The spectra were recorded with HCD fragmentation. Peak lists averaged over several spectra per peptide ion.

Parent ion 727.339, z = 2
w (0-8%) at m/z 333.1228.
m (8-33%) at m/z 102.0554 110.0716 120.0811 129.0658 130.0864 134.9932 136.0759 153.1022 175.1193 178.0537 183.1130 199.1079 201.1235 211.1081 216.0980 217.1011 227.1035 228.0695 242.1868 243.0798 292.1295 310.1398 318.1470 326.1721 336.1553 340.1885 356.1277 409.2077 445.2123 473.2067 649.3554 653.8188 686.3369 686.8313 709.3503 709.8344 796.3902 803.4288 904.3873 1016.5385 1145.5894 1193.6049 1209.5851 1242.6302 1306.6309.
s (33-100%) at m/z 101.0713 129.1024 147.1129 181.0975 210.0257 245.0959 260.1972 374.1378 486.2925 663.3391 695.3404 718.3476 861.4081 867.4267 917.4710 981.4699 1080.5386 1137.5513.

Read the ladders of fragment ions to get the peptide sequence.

Precursor (2+) at m/z 727.339: neutral mass 1452.663 Da.

y ladder as read from the C-terminus, with water plus a proton (19.018) as the base:
y1 147.1129: +128.0951 = K
y2 260.1972: +113.0843 = L/I
y4 486.2925: +226.0953 = perhaps E + P (order unknown)
y5 649.3554: +163.0629 = Y
y6 796.3902: +147.0348 = M(+15.99)
y7 867.4267: +71.0365 = A
y8 981.4699: +114.0432 = N
y9 1080.5386: +99.0687 = V
y10 1209.5851: +129.0465 = E
y11 1306.6309: +97.0458 = P
Whole peptide (MH+) minus the last y ion: 147.04 = M(+15.99)

From a start of one proton (1.007), the b ions read from the N-terminal end:
b2 245.0959: +244.0886 = perhaps D + E, or M(+15.99) + P (order unknown)
b3 374.1378: +129.0419 = E
b4 473.2067: +99.0689 = V

So far the sequence reads M(ox)PEVNAM(ox)Y(226.0953 Da)LK, with masses in place of the unread parts. Each L may be isoleucine.

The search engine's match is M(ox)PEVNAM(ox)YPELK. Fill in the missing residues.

The gap of 226.0953 is PE, calculated 226.095.
Total: 1452.663 Da calculated, 1452.663 Da from the precursor.

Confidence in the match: 0.99
Identified fragments:
147.1129  y1
260.1972  y2
486.2925  y4
649.3554  y5
796.3902  y6
867.4267  y7
981.4699  y8
1080.5386  y9
1209.5851  y10
1306.6309  y11
653.8188  y11²⁺
245.0959  b2
374.1378  b3
473.2067  b4
129.1024  y1-H2O
130.0864  y1-NH3
242.1868  y2-H2O
803.4288  y7-CH4SO
917.4710  y8-CH4SO
1016.5385  y9-CH4SO
1145.5894  y10-CH4SO
1242.6302  y11-CH4SO
181.0975  b2-CH4SO
310.1398  b3-CH4SO
356.1277  b3-H2O
409.2077  b4-CH4SO
904.3873  b8-CH4SO
217.1011  a2
445.2123  a4
695.3404  precursor-CH4SO²⁺
199.1079  internal PE-CO
227.1035  internal PE
326.1721  internal PEV
333.1228  internal NAM(ox)
340.1885  internal PEL
102.0554  imm E
136.0759  imm Y